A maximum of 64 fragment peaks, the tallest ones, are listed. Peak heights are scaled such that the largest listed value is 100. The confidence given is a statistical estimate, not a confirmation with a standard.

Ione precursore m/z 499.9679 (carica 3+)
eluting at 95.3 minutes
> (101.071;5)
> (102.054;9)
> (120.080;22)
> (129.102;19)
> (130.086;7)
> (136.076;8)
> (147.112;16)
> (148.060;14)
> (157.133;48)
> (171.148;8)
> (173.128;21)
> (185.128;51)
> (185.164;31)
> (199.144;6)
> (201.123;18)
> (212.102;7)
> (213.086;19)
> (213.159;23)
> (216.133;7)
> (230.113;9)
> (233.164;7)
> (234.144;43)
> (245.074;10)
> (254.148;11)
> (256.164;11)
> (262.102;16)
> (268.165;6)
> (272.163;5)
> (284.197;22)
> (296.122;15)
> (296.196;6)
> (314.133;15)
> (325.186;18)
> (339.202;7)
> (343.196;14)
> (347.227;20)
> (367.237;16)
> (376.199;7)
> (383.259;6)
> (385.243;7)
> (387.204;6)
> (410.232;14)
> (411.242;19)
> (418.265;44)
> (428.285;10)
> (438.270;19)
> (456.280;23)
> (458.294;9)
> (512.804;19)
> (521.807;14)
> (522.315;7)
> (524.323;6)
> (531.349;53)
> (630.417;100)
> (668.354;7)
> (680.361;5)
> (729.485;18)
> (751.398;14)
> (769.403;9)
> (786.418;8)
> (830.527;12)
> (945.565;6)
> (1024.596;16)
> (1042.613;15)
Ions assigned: {"147.112": "y1", "234.144": "y2", "347.227": "y3", "418.265": "y4", "531.349": "y5", "630.417": "y6", "729.485": "y7", "830.527": "y8", "945.565": "y9", "1042.613": "y10", "521.807": "y10^2", "185.128": "b2", "256.164": "b3", "343.196": "b4", "456.280": "b5", "668.354": "b7", "769.403": "b8", "129.102": "y1-H2O", "130.086": "y1-NH3", "216.133": "y2-H2O", "201.123": "y4-NH3^2", "1024.596": "y10-H2O", "512.804": "y10-H2O^2", "325.186": "b4-H2O", "438.270": "b5-H2O", "751.398": "b8-H2O", "157.133": "a2", "428.285": "a5", "171.148": "internal VV-CO", "185.164": "internal VL-CO", "199.144": "internal VV", "212.102": "internal AAS-H2O", "213.086": "internal PD", "213.159": "internal VL", "230.113": "internal AAS", "284.197": "internal VLA", "296.122": "internal PDT-H2O", "314.133": "internal PDT", "385.243": "internal LAIS"}
Proposed sequence: LAASLPDTVVLAISK
Confidence in the match: near certain
Matched intensity: 77%
Bonds covered: 13 of 14
Measured neutral mass: 1496.882 Da

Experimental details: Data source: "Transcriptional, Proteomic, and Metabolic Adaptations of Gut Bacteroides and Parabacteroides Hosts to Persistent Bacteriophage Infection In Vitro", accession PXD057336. Protease for the digest: trypsin. Instrument: Orbitrap Exploris 480, HCD.